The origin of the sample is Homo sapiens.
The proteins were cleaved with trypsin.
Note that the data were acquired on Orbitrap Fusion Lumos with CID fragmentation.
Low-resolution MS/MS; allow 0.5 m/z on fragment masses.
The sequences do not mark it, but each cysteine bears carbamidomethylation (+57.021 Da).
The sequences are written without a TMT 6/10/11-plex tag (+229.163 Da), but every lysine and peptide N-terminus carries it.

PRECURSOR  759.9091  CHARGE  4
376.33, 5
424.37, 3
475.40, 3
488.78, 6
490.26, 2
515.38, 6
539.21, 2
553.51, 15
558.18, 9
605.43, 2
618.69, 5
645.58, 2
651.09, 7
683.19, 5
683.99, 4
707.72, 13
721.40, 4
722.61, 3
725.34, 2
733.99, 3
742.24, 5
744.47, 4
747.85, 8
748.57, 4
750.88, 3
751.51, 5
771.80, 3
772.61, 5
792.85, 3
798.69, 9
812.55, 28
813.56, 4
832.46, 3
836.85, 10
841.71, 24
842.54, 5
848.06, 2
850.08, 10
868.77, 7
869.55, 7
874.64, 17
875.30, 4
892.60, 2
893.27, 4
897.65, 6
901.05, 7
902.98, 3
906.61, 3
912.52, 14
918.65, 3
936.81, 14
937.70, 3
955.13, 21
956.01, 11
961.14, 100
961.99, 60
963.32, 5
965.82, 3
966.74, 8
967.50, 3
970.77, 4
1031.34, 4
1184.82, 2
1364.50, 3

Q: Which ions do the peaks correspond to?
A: 515.38 y4 | 651.09 y9(2+) | 707.72 y10(2+) +L | 836.85 y12(2+) +EE | 901.05 y13(2+) +E | 966.74 y14(2+) +M | 1031.34 y15(2+) +E | 850.08 y17(3+) +KE | 490.26 b2 +ME | 553.51 b5(2+) +KEE | 747.85 b8(2+) +MEE | 812.55 b9(2+) +E | 897.65 b11(2+) +LG | 798.69 b14(3+) +EKI | 841.71 b15(3+) +E | 874.64 b16(3+) +V | 912.52 b17(3+) +L | 955.13 b18(3+) +Q | 558.18 y12(3+) or y7(2+)

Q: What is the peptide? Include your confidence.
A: MEKEEMEEELGEKIEVLQR 0.99

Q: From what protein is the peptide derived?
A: Cingulin (CGN, Q9P2M7), residues 594 to 612.

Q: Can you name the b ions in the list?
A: b2, b5, b8, b9, b11, b14, b15, b16, b17 and b18.